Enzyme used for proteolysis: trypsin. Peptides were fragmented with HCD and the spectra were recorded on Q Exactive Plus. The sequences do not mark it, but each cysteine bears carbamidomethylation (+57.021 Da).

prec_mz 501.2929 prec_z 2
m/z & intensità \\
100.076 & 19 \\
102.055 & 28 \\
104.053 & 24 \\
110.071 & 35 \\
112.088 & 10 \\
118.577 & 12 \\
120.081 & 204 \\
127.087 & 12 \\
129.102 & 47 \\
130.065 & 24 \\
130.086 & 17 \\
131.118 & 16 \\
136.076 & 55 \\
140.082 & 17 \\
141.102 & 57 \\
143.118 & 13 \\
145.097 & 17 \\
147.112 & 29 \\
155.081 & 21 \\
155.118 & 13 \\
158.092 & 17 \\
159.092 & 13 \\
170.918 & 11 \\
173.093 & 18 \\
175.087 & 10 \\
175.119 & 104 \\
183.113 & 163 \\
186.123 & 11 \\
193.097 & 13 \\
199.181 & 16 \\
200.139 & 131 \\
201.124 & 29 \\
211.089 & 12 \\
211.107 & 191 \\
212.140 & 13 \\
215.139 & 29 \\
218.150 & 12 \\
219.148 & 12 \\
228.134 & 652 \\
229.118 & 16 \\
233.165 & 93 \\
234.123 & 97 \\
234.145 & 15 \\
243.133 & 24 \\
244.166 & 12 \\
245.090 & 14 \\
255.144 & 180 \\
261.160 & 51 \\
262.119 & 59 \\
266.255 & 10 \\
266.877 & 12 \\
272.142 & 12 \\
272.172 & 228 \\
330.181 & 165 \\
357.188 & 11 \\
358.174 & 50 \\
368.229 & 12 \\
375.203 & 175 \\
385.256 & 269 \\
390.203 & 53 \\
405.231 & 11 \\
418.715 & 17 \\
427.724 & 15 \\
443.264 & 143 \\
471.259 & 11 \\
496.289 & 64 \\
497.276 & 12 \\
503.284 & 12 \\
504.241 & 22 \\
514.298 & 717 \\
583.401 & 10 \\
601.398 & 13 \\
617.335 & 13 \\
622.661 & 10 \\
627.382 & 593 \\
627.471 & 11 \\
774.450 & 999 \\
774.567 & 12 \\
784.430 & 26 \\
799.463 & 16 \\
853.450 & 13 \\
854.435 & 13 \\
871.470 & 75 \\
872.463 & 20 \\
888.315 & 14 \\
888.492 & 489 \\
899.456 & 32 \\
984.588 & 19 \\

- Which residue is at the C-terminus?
  Arginine, R.

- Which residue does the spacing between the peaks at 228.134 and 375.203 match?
  For a gap of 147.069, the match is phenylalanine (F), with residue mass 147.068.

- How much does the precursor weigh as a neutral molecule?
  The neutral mass is 1000.571 Da, from (m/z − 1.00728) × 2.

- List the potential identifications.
  INFLEIPR (prob. 99%)

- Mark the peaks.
  102.06 immonium E, 112.09 immonium R-NH3, 120.08 immonium F, 158.09 y1-NH3+, 175.12 y1+, 200.14 a2+, 211.11 b2-NH3+, 215.14 LE-CO internal, 228.13 b2+, 233.17 FL-CO internal, 234.12 NF-CO internal, 243.13 LE internal, 255.14 y2-NH3+, 261.16 FL internal, 262.12 NF internal, 272.17 y2+, 357.19 b3-H2O+, 358.17 b3-NH3+, 368.23 y3-NH3+, 375.20 b3+, 385.26 y3+, 390.20 FLE internal, 471.26 b4-NH3+, 496.29 y4-H2O+, 497.28 y4-NH3+, 503.28 FLEI internal, 514.30 y4+, 627.38 y5+, 774.45 y6+, 871.47 y7-NH3+, 888.49 y7+

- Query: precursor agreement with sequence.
  Computed m/z 501.2926, giving +0.7 ppm error.

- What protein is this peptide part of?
  DM2 domain-containing protein (AXG93_3017s1190, A0A176WGZ0), residues 98 to 105.